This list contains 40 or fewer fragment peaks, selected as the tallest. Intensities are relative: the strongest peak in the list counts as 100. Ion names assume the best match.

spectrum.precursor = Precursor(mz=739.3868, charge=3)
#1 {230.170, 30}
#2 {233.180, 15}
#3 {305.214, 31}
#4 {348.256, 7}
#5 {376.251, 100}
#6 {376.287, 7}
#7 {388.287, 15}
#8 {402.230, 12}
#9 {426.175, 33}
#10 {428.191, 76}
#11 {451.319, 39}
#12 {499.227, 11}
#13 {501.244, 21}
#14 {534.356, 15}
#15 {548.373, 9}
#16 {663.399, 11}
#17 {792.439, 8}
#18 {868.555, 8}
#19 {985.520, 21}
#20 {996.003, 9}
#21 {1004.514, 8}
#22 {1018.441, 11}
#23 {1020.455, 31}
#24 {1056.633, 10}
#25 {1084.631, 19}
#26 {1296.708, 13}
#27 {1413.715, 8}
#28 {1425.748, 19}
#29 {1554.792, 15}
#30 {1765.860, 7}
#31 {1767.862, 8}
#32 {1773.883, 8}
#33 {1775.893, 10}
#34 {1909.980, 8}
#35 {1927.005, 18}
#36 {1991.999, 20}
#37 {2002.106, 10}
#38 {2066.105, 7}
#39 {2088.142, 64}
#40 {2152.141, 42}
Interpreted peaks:
y1	451.319
b2	868.555
b4	1084.631
b9	1765.860
y2-CH4SO	534.356
y3-CH4SO	663.399
y4-CH4SO	792.439
b6-CH4SO	1296.708
b7-CH4SO	1425.748
b8-CH4SO	1554.792
a4	1056.633
cleaved tag	305.214
First choice: [TMTpro]-K[TMTpro]MSEM[Oxidation]EEEM[Oxidation]K[TMTpro]
Probability correct: 0.90
Other possibilities: none found
PTMs: a TMTpro tag on the N-terminus, a TMTpro tag on K1, oxidation on M5, oxidation on M9 and a TMTpro tag on K10
Monoisotopic mass: 2215.1356 Da
Matched intensity: 24%
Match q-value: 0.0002
Protein: Protein phosphatase 1 regulatory subunit 12B (Ppp1r12b, Q8BG95)
Protein positions: 939-948
Protein's organism: Mus musculus

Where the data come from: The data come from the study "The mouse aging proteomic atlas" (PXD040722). Sample from Mus musculus. Sample details: strain: C57BL/6J; genotype: wild type; mixed in run: ages 6, 15, 24 and 30 months. The digesting enzyme was trypsin. The peptides were measured on Orbitrap Fusion Lumos.